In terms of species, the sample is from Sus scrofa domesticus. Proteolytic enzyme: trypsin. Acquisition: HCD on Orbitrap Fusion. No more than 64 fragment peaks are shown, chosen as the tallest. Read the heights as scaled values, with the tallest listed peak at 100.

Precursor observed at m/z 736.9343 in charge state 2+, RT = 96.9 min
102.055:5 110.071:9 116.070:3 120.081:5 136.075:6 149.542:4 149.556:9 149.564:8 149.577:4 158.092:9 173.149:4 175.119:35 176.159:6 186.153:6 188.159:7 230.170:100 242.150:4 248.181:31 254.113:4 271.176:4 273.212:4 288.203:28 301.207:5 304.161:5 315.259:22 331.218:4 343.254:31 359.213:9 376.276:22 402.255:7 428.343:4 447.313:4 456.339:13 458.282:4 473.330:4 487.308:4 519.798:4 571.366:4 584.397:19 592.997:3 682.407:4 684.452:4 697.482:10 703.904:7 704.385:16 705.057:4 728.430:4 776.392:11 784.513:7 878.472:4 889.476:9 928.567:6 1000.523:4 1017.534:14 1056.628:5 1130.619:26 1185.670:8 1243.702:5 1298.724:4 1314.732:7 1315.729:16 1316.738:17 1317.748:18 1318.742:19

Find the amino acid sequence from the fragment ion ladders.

The 2+ precursor at m/z 736.9343 corresponds to a neutral mass of 1471.854 Da.

y series, read from the C-terminus, beginning at water plus a proton (19.018):
y1 175.119: +156.101 = R
y2 288.203: +113.084 = L/I
y 776.392: +488.189 = an open gap
y 889.476: +113.084 = L/I
y 1017.534: +128.058 = Q
y 1130.619: +113.085 = L/I
Difference between MH+ and the last y ion: 342.24 = L/I with the terminal +229.16

b ladder (N-terminus first), start = proton (1.007):
b1 343.254: +342.247 = L/I with the terminal +229.16
b2 456.339: +113.085 = L/I
b3 584.397: +128.058 = Q
b4 697.482: +113.085 = L/I
b5 784.513: +87.031 = S
b7 928.567: +144.054 = tentatively G + S, order unknown
b8 1056.628: +128.061 = Q
b9 1185.670: +129.042 = E
Last b ion to whole peptide (MH+, less water): 269.18 = tentatively L/I + R, order unknown

So far the sequence reads (tmt)-LLQLS[gap 144.054]QELR, with masses in place of the unread parts. L stands for leucine or isoleucine, which have the same mass.

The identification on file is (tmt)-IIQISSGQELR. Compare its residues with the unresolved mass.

144.054 = SG (calculated 144.053)
Peptide mass: 1471.856 Da (calculated).

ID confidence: confident, 99%
Ion assignments: E immonium 102.055, y1-17 158.092, y1 175.119, whole tag 230.170, y2-17 271.176, y2 288.203, a1 315.259, b1 343.254, a2 428.343, b2 456.339, b3 584.397, b4 697.482, y7 776.392, b5 784.513, y8 889.476, b7 928.567, y9 1017.534, b8 1056.628, y10 1130.619, b9 1185.670